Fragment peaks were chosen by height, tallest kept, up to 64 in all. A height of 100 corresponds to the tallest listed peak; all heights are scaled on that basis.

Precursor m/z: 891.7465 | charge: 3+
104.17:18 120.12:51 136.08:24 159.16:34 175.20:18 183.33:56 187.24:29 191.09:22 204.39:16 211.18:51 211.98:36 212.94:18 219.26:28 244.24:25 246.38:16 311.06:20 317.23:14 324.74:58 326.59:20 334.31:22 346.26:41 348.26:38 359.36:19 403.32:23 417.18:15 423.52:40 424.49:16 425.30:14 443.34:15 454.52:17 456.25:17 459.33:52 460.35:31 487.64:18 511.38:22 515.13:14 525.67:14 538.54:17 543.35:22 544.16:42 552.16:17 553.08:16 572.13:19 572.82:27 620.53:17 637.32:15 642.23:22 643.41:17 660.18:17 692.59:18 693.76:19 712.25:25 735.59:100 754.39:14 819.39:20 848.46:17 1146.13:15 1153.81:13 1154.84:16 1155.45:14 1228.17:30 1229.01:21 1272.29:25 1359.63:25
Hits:
  MSFGEIEEDAYQEDLGFSLGHLGK at M+1 (85%)
  anything else (15%)
Monoisotopic mass: 2671.2112 Da
Stretches of unproven order: M1-S2, F3-E5, I6-L19, G20-H21, L22-K24
Peaks accounted for:
104.17 18 M immonium
120.12 51 F immonium
136.08 24 Y immonium
159.16 34 y3 2+
175.20 18 ?
183.33 56 ?
187.24 29 ?
191.09 22 a2
204.39 16 ?
211.18 51 ?
211.98 36 ?
212.94 18 ?
219.26 28 b2
244.24 25 ?
246.38 16 ?
311.06 20 ?
317.23 14 y3
324.74 58 ?
326.59 20 ?
334.31 22 ?
346.26 41 ?
348.26 38 b3-H2O
359.36 19 ?
403.32 23 ?
417.18 15 ?
423.52 40 ?
424.49 16 ?
425.30 14 ?
443.34 15 ?
454.52 17 ?
456.25 17 ?
459.33 52 ?
460.35 31 ?
487.64 18 ?
511.38 22 y5
515.13 14 ?
525.67 14 ?
538.54 17 ?
543.35 22 ?
544.16 42 ?
552.16 17 b5
553.08 16 ?
572.13 19 ?
572.82 27 ?
620.53 17 ?
637.32 15 y12 2+ or a6
642.23 22 ?
643.41 17 ?
660.18 17 ?
692.59 18 ?
693.76 19 ?
712.25 25 ?
735.59 100 ?
754.39 14 ?
819.39 20 ?
848.46 17 ?
1146.13 15 ?
1153.81 13 ?
1154.84 16 ?
1155.45 14 ?
1228.17 30 ?
1229.01 21 ?
1272.29 25 ?
1359.63 25 ?

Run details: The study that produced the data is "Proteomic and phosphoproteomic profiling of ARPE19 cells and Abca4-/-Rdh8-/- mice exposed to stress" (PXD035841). The study's record names Homo sapiens and Mus musculus. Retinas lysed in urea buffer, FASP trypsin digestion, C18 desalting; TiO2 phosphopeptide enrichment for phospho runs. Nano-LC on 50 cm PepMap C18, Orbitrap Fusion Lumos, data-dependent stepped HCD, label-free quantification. The sample: genotype: Abca4-/-Rdh8-/- double knockout; material: retina. For digestion, trypsin was used. Data were collected with HCD fragmentation on Orbitrap Fusion Lumos. The fragment scans are low resolution (about ±0.5 m/z).